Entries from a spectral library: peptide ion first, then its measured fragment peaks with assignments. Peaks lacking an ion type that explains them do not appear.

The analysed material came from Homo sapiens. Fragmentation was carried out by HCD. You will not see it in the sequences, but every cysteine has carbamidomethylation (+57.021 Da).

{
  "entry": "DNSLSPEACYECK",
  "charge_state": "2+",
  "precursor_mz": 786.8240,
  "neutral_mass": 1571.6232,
  "m_z": [102.055, 129.102, 130.087, 133.043, 136.076, 147.113, 157.097, 173.129, 185.092, 199.108, 201.087, 201.124, 202.083, 227.103, 230.077, 298.139, 299.099, 307.144, 314.136, 317.109, 385.172, 412.183, 418.175, 436.182, 499.216, 528.711, 599.248, 750.276, 759.276, 830.316, 959.350, 1056.410, 1143.442],
  "abundance": [39, 64, 13, 17, 66, 26, 11, 22, 12, 22, 10, 34, 10, 28, 78, 30, 100, 35, 10, 56, 19, 19, 12, 10, 10, 11, 32, 13, 25, 36, 11, 83, 51],
  "ion": ["Imm-E", "y1-H2O", "y1-NH3", "Imm-C(cam)", "Imm-Y", "y1", "internal-SP-CO", "internal-SL-CO", "internal-SP", "internal-PE-CO", "internal-EA", "internal-SL", "a2", "internal-PE", "b2", "internal-PEA", "b3-H2O", "y2", "internal-SPE", "b3", "internal-SPEA", "b4-H2O", "y3-H2O", "y3", "b5-H2O", "y8^2+", "y4", "internal-PEACYE", "y5", "y6", "y7", "y8", "y9"]
}
Assignment confidence: 99%

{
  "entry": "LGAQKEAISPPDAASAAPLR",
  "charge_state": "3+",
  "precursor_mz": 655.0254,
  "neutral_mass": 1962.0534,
  "m_z": [175.119, 185.093, 284.126, 310.140, 368.226, 381.177, 385.258, 456.294, 484.764, 524.282, 527.331, 533.291, 614.361, 685.399, 698.384, 756.434, 811.467, 880.486, 898.507, 968.518],
  "abundance": [12, 7, 8, 26, 9, 10, 16, 31, 13, 9, 42, 100, 65, 41, 16, 35, 17, 41, 50, 54],
  "ion": ["y1", "internal-SP", "internal-PDA", "internal-PPD", "y3-NH3", "internal-PPDA", "y3", "y4", "y10^2+", "y11-H2O^2+", "y5", "y11^2+", "y6", "y7", "b7", "y8", "b8", "b9-H2O", "b9", "y10"]
}
Assignment confidence: 99%